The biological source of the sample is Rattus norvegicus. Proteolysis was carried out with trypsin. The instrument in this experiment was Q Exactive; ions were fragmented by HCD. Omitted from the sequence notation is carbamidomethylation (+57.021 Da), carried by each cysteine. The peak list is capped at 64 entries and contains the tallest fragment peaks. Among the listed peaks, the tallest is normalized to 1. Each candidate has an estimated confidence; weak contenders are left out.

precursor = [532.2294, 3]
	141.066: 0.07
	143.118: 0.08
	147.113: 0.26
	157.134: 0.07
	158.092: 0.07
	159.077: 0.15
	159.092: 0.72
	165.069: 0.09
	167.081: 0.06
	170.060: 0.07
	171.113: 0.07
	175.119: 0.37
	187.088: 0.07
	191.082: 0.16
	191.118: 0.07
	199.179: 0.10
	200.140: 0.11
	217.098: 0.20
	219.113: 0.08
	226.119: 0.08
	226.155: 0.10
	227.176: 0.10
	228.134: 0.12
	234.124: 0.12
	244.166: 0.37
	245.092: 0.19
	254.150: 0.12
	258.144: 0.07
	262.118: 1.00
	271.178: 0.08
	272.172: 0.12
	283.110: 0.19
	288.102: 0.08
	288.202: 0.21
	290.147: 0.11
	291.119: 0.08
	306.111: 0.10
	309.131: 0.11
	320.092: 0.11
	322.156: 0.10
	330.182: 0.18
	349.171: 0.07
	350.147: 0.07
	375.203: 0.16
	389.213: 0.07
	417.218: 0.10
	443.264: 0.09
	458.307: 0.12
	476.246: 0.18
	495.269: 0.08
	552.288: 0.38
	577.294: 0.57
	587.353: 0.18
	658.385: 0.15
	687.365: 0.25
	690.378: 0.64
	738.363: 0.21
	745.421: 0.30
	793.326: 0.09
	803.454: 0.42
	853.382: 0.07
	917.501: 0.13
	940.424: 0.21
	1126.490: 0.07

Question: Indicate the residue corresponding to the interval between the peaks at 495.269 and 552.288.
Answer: The match is glycine (G): gap 57.019, residue mass 57.021.

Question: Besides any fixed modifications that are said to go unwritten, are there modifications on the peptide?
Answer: Yes, it is modified: oxidation on M3.

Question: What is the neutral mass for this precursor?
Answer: (m/z − 1.00728) × 3 = 1593.666 Da.

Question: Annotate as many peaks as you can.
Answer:
m/z 141.066: b2-H2O
m/z 147.113: y1
m/z 159.077: b2
m/z 159.092: immonium W
m/z 191.118: y3++
m/z 226.155: y2-H2O
m/z 244.166: y2
m/z 288.102: b3-H2O
m/z 306.111: b3
m/z 309.131: internal GNH
m/z 495.269: y4
m/z 552.288: y5
m/z 738.363: y6
m/z 853.382: y7
m/z 940.424: y8
m/z 1126.490: y9

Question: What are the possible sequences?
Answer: GTM[+15.9949]YWSDWGNHPK
Posterior probability: 99%
Likely co-fragmented peptide: DGM[+15.9949]SAEGLLR (2+), giving y1 175.119, y2 288.202, b3 320.092, y4 458.307, y5 587.353, y6 658.385, y7 745.421